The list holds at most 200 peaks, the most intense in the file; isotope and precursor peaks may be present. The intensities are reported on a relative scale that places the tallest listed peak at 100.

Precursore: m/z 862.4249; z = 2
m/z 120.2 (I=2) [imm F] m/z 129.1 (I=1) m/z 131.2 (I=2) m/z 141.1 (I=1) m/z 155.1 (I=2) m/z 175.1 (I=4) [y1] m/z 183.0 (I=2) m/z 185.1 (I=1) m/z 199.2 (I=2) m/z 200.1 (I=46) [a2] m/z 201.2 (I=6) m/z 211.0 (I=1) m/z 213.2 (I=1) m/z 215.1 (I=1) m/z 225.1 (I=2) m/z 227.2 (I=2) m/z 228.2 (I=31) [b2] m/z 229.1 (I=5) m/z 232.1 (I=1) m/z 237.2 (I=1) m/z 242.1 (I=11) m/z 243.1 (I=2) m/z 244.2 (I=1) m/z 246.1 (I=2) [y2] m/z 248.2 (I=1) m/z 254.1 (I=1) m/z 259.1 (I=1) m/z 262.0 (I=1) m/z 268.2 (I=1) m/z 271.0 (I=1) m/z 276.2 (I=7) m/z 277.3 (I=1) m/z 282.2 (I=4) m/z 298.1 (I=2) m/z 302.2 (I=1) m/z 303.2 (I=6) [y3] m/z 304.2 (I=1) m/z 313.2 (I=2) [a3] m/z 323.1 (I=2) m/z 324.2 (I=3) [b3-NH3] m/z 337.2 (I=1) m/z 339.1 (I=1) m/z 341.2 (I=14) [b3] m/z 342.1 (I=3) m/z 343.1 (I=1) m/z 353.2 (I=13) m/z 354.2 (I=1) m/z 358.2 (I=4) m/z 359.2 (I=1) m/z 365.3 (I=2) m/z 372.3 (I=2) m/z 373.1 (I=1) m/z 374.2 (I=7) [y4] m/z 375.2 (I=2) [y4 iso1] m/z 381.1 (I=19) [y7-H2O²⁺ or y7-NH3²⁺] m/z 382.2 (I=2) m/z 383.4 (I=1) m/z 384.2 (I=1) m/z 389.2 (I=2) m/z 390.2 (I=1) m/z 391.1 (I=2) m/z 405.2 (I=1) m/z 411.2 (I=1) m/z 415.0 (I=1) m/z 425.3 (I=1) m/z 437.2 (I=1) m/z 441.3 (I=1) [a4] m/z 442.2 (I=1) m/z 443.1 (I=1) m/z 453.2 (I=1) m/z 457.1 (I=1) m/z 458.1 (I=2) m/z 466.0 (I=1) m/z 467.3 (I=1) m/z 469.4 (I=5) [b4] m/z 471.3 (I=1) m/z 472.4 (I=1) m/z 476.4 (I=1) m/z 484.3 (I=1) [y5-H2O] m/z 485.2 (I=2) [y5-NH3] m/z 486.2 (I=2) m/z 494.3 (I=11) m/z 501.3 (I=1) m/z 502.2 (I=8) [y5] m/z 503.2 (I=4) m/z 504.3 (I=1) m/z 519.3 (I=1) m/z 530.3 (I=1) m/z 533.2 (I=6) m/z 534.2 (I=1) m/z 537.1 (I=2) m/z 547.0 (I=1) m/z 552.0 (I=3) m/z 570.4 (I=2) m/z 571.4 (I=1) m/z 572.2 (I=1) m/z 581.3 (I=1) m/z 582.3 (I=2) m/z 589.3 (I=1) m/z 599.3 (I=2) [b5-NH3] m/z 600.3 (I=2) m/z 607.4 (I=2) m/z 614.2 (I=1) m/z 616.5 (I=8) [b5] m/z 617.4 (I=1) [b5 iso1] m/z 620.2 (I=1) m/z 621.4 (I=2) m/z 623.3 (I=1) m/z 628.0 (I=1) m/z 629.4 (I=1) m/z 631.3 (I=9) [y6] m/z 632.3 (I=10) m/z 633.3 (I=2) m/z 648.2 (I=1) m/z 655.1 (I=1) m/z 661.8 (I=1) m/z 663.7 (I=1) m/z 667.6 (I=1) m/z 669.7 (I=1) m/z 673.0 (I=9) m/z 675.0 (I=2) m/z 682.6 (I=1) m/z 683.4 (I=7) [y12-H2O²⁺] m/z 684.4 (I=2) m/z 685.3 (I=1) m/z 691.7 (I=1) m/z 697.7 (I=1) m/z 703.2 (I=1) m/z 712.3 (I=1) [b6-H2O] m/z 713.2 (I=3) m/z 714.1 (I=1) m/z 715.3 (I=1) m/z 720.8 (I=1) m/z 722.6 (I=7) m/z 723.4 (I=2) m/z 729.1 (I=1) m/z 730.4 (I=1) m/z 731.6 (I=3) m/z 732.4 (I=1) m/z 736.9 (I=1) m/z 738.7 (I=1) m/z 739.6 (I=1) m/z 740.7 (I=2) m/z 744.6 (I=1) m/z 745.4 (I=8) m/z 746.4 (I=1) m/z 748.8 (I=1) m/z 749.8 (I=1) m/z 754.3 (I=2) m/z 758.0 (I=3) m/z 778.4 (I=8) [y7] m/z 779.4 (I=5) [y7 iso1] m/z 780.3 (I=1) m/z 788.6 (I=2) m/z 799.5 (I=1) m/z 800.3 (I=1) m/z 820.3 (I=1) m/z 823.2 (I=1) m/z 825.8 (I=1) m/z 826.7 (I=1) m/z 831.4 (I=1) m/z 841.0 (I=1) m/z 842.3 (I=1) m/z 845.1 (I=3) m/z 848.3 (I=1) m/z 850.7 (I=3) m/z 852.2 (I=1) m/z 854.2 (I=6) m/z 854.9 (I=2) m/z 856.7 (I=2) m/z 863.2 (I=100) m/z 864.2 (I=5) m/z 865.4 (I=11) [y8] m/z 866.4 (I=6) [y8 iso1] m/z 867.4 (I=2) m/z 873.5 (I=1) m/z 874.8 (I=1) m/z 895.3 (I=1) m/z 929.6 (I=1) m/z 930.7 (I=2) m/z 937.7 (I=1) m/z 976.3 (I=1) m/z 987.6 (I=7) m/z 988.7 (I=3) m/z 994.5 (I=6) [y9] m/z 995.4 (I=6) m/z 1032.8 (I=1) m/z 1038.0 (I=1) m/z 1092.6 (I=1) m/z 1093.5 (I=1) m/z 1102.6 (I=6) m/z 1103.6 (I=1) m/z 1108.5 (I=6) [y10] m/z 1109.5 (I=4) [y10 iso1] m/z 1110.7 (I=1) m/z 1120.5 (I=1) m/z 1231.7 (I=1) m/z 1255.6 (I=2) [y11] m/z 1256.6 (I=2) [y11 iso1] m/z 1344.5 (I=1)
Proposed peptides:
  NILQFNESFEQAGAR - almost certain
Mods: none; Chemical formula: C75H114N22O25; Calculated monoisotopic mass: 1722.8325 Da; Bonds covered: 13 of 14; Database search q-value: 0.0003; Measured neutral mass: 1722.835 Da; Order not shown by the fragments: N1-I2

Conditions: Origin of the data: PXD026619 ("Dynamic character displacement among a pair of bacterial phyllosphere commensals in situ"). The study covers Rhizobium sp. Leaf68 and Sphingomonas sp. Leaf257. Proteolysis: trypsin. The instrument in this experiment was Orbitrap Fusion; ions were fragmented by HCD. MS2 resolution: low (0.5 m/z tolerance).